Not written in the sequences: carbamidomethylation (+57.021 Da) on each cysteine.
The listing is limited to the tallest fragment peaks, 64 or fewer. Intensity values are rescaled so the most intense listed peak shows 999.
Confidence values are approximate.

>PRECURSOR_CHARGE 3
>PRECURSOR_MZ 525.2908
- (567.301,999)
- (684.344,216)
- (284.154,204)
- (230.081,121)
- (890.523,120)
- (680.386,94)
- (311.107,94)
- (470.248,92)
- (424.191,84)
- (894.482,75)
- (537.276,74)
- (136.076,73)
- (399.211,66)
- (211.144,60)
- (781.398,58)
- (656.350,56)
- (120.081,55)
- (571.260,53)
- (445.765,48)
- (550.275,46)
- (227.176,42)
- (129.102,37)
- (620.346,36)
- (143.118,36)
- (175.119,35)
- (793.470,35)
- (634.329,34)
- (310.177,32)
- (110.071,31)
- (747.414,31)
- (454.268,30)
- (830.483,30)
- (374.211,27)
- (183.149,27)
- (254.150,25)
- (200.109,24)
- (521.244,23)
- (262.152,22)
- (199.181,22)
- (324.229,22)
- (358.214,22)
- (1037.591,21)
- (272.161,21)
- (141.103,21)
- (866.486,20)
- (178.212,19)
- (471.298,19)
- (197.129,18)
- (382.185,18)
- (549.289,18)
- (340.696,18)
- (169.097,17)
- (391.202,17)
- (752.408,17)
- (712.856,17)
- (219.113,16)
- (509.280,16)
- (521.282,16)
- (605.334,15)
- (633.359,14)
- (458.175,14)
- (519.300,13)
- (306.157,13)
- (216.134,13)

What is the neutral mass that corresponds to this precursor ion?
1572.851 Da, found by subtracting 1.00728 from the m/z and multiplying the difference by 3.

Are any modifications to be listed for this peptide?
Yes, oxidation on M2.

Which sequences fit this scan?
YM(ox)ILFPLIPAHSR [firm]

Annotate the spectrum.
imm(H) at 110.07; imm(F) at 120.08; imm(Y) at 136.08; int PA-CO at 141.10; int PA at 169.10; y1 at 175.12; int PL-CO at 183.15; int IL-CO at 199.18; y3²⁺ at 200.11; int PL at 211.14; int IL at 227.18; y2 at 262.15; y5²⁺ at 284.15; int PAH at 306.16; b2 at 311.11; int PLI at 324.23; y6²⁺ at 340.70; int LFP at 358.21; int M(ox)IL at 374.21; y3-NH3 at 382.19; y3 at 399.21; b3 at 424.19; y8²⁺ at 445.77; y4 at 470.25; int ILFP at 471.30; a4 at 509.28; y9²⁺ at 519.30; int M(ox)ILF at 521.28; b4 at 537.28; y5-H2O at 549.29; y5-NH3 at 550.28; y5 at 567.30; b5-CH4SO at 620.35; a5 at 656.35; y6 at 680.39; b5 at 684.34; b6 at 781.40; y7 at 793.47; b7-CH4SO at 830.48; a7 at 866.49; y8 at 890.52; b7 at 894.48; y9 at 1037.59

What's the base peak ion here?
m/z 567.301: y5, the last 5 residues (PAHSR), charge 1+.

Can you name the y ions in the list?
y1, y2, y3, y4, y5, y6, y7, y8 and y9.